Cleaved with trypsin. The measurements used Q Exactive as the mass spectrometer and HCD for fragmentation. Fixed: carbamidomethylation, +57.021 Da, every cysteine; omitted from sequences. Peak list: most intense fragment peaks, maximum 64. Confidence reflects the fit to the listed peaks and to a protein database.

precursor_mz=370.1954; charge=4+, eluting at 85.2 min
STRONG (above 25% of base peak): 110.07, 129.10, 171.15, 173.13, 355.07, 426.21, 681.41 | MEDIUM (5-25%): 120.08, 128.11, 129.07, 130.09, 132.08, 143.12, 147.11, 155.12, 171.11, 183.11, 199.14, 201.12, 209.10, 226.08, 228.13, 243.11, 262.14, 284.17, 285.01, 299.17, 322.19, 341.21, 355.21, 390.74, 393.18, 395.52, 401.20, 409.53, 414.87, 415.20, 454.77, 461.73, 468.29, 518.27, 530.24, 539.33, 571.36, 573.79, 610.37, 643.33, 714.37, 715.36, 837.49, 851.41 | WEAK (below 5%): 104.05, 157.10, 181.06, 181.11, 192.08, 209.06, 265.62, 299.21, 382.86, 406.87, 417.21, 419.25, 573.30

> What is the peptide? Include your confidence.
TVNQLAHALHMDK
Probability correct: 0.99
Other candidates: none found

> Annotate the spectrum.
Imm-M at 104.05, Imm-H at 110.07, y1-H2O at 129.10, y1-NH3 at 130.09, y1 at 147.11, a2 at 173.13, b2-H2O at 183.11, b2 at 201.12, y2 at 262.14, y4++ at 265.62, LAH internal at 322.19, y3 at 393.18, y7-H2O++ at 417.21, y7++ at 426.21, y8++ at 461.73, y9++ at 518.27, y4 at 530.24, y10-H2O++ at 573.30, y10-NH3++ at 573.79, y5 at 643.33, y6 at 714.37, y7 at 851.41
Looks chimeric with: VVAGVAAALAHK (3+, m/z 369.56): b2 at 199.14, y2 at 284.17, y3 at 355.21, y4 at 468.29, y5 at 539.33, y6 at 610.37, y7 at 681.41, y9 at 837.49